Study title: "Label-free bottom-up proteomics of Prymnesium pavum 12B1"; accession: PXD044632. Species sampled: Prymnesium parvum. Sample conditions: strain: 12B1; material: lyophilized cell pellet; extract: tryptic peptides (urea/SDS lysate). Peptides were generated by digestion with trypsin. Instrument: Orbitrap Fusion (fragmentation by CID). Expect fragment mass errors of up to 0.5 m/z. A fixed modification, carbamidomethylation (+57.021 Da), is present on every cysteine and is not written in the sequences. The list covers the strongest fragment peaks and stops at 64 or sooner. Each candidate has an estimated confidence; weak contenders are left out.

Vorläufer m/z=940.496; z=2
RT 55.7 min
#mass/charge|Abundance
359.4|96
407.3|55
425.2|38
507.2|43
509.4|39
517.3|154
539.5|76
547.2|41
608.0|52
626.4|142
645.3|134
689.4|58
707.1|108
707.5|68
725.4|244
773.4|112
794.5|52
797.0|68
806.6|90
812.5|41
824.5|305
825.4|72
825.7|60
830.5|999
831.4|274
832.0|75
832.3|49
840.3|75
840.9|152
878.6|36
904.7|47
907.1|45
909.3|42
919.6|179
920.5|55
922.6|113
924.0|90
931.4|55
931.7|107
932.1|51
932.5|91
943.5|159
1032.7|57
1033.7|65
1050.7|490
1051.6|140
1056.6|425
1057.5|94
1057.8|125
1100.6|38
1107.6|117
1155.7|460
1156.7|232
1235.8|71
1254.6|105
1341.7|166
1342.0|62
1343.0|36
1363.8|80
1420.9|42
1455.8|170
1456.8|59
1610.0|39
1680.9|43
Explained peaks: 359.4 is y3+ | 407.3 is b4-H2O+ | 425.2 is b4+ | 517.3 is y5+ | 539.5 is b5+ | 626.4 is b6+ | 645.3 is y6+ | 725.4 is b7+ | 773.4 is y7+ | 797.0 is y15++ | 806.6 is b8-H2O+ | 812.5 is y8-H2O+ | 824.5 is b8+ | 825.4 is b8+ iso1 | 830.5 is y8+ | 831.4 is y8+ iso1 | 840.9 is y16++ | 919.6 is b9-H2O+ | 931.7 is prec-H2O++ | 943.5 is y9+ | 1032.7 is b10-H2O+ | 1033.7 is b10-NH3+ | 1050.7 is b10+ | 1051.6 is b10+ iso1 | 1056.6 is y10+ | 1057.5 is y10+ iso1 | 1107.6 is b11+ | 1155.7 is y11+ | 1156.7 is y11+ iso1 | 1235.8 is b12+ | 1254.6 is y12+ | 1341.7 is y13+ | 1363.8 is b13+ | 1420.9 is b14+ | 1455.8 is y14+ | 1456.8 is y14+ iso1
Match: SISHNSVVLLGQQGTSPR
Assignment confidence: secure, 99%
Other contenders: none
Share of listed intensity explained: 79% | Bond coverage: 14 of 17 | Protein: Acetyl-CoA carboxylase (AB1Y20_014521, A0AB34IBJ9) | Protein positions: 1284-1301 | Taxon: Prymnesium parvum | Observed mass: 1878.977 Da | Order not shown by the fragments: S1-I2, S16-R18